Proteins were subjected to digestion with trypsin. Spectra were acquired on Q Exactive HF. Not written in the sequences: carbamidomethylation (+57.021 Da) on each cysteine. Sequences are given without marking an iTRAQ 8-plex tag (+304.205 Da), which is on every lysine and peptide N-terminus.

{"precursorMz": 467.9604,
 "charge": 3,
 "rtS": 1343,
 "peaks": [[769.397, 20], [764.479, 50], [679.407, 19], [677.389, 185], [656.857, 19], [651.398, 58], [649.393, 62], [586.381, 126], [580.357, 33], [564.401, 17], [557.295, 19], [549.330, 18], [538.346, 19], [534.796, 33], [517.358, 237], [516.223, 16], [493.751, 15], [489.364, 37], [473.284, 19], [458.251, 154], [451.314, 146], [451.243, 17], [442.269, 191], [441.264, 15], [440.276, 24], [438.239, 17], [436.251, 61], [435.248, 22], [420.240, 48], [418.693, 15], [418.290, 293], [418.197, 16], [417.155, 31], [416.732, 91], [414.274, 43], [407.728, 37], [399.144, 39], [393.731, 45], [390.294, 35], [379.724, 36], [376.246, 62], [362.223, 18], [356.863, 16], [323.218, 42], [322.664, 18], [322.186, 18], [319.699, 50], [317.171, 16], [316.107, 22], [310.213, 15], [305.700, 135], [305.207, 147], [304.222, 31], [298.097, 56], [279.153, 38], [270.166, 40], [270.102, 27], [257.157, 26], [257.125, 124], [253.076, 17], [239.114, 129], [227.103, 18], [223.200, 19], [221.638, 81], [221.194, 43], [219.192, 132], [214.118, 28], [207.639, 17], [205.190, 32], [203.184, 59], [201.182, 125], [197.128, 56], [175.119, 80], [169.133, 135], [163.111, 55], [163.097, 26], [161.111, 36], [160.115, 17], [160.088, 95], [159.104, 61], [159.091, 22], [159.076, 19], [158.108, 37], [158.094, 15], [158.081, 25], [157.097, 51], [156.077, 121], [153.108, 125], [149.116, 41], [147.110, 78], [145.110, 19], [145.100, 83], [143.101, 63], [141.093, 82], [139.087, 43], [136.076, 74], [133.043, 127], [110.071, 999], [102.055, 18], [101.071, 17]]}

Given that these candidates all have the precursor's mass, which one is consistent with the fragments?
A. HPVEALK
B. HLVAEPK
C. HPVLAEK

C - HPVLAEK. Match counts for b and y ions: 7 for A, 3 for B and 9 for C.

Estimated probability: 0.98
Annotation: 451.314 (y1 +K), 580.357 (y2 +E), 651.398 (y3 +A), 764.479 (y4 +L), 442.269 (b1 +H), 221.638 (b1^2), 270.166 (b2^2 +P), 319.699 (b3^2 +V), 376.246 (b4^2 +L), 414.274 (a1), 310.213 (internal PVL), 102.055 (imm. E), 110.071 (imm. H)